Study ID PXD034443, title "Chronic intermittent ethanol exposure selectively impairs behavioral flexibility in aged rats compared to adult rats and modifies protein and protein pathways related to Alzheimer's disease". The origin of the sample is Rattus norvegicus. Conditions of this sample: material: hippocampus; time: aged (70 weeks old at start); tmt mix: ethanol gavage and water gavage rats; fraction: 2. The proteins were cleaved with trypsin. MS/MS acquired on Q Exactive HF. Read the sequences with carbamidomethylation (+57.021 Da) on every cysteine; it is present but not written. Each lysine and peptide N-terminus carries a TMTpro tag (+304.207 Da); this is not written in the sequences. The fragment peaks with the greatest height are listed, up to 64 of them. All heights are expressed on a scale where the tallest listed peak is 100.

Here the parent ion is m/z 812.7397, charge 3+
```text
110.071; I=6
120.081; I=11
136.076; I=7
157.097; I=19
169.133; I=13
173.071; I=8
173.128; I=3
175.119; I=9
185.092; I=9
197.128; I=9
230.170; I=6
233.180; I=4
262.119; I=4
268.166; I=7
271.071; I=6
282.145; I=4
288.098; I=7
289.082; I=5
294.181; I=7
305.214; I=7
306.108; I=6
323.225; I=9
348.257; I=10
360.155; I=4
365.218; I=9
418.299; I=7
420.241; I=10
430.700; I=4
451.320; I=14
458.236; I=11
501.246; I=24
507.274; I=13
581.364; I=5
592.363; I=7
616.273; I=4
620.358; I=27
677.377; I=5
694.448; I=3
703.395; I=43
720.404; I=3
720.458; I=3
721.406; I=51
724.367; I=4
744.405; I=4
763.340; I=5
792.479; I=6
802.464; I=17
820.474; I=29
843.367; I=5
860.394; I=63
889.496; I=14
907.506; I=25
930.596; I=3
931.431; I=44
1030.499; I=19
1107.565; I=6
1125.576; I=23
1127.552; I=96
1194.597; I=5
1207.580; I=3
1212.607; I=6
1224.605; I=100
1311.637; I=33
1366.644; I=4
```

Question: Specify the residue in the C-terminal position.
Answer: R, that is, arginine.

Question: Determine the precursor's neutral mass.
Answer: 2435.197 Da, which is the difference m/z − 1.00728 multiplied by 3.

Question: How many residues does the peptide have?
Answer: The peptide has 18 residues.

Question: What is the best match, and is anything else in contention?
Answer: DSLTVSW(+31.99)SPPVAPFDYYR - probable

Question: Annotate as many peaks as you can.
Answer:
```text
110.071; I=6 [none]
120.081; I=11 [F immonium]
136.076; I=7 [Y immonium]
157.097; I=19 [int. SP-28]
169.133; I=13 [int. PV-28]
173.071; I=8 [none]
173.128; I=3 [none]
175.119; I=9 [y1]
185.092; I=9 [int. SP]
197.128; I=9 [int. PV]
230.170; I=6 [none]
233.180; I=4 [none]
262.119; I=4 [none]
268.166; I=7 [int. PVA]
271.071; I=6 [none]
282.145; I=4 [int. SPP]
288.098; I=7 [int. SW(+31.99)-18]
289.082; I=5 [none]
294.181; I=7 [int. PPV]
305.214; I=7 [intact tag]
306.108; I=6 [int. SW(+31.99)]
323.225; I=9 [none]
348.257; I=10 [none]
360.155; I=4 [int. PFD]
365.218; I=9 [int. PPVA]
418.299; I=7 [none]
420.241; I=10 [b1]
430.700; I=4 [y6^2+]
451.320; I=14 [none]
458.236; I=11 [none]
501.246; I=24 [y3]
507.274; I=13 [b2]
581.364; I=5 [none]
592.363; I=7 [a3]
616.273; I=4 [y4]
620.358; I=27 [b3]
677.377; I=5 [none]
694.448; I=3 [none]
703.395; I=43 [b4-18]
720.404; I=3 [none]
720.458; I=3 [none]
721.406; I=51 [b4]
724.367; I=4 [none]
744.405; I=4 [none]
763.340; I=5 [y5]
792.479; I=6 [a5]
802.464; I=17 [b5-18]
820.474; I=29 [b5]
843.367; I=5 [y6-17]
860.394; I=63 [y6]
889.496; I=14 [b6-18]
907.506; I=25 [b6]
930.596; I=3 [none]
931.431; I=44 [y7]
1030.499; I=19 [y8]
1107.565; I=6 [b7-18]
1125.576; I=23 [b7]
1127.552; I=96 [y9]
1194.597; I=5 [b8-18]
1207.580; I=3 [y10-17]
1212.607; I=6 [b8]
1224.605; I=100 [y10]
1311.637; I=33 [y11]
1366.644; I=4 [none]
```